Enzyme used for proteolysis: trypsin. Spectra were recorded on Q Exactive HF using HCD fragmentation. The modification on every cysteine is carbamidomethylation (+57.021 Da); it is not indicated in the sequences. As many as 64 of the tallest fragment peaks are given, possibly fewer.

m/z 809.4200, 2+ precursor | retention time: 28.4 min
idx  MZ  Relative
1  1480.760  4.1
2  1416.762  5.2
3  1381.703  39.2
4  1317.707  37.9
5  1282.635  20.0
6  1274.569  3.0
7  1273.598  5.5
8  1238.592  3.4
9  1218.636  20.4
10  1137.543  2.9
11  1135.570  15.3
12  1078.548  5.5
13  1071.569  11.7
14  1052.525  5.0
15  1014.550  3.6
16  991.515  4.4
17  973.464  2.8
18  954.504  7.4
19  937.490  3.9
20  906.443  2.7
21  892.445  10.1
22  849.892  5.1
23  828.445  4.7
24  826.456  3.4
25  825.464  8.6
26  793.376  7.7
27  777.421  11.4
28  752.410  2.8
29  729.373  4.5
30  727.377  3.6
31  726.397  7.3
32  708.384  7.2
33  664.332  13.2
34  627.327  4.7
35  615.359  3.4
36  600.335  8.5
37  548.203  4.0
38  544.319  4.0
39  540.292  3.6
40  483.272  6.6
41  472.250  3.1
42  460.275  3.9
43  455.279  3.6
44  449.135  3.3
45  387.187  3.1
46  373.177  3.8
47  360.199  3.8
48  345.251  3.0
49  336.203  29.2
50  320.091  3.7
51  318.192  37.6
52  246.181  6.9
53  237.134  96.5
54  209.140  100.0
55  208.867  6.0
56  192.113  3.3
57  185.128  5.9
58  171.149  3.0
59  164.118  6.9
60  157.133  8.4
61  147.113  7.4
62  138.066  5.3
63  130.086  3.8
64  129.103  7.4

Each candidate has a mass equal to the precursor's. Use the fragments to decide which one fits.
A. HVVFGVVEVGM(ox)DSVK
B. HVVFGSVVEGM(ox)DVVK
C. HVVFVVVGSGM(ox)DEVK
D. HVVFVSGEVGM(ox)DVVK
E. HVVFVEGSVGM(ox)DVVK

B, sequence HVVFGSVVEGM(ox)DVVK. Count the b and y ions that match: 11 for A, 22 for B, 9 for C, 16 for D and 14 for E.

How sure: secure, 99%
Identified fragments: [(129.103, "y1-H2O"), (130.086, "y1-NH3"), (147.113, "y1"), (209.140, "a2"), (237.134, "b2"), (246.181, "y2"), (318.192, "b3-H2O"), (320.091, "int GM(ox)D"), (336.203, "b3"), (345.251, "y3"), (449.135, "int EGM(ox)D"), (455.279, "a4"), (460.275, "y4"), (483.272, "b4"), (540.292, "b5"), (600.335, "y6-CH4SO"), (627.327, "b6"), (664.332, "y6"), (708.384, "b7-H2O"), (726.397, "b7"), (729.373, "y7-CH4SO"), (777.421, "p-CH4SO++"), (793.376, "y7"), (825.464, "b8"), (828.445, "y8-CH4SO"), (892.445, "y8"), (954.504, "b9"), (991.515, "y9"), (1014.550, "y10-CH4SO"), (1071.569, "y11-CH4SO"), (1078.548, "y10"), (1135.570, "y11"), (1218.636, "y12-CH4SO"), (1273.598, "b12"), (1282.635, "y12"), (1317.707, "y13-CH4SO"), (1381.703, "y13"), (1480.760, "y14")]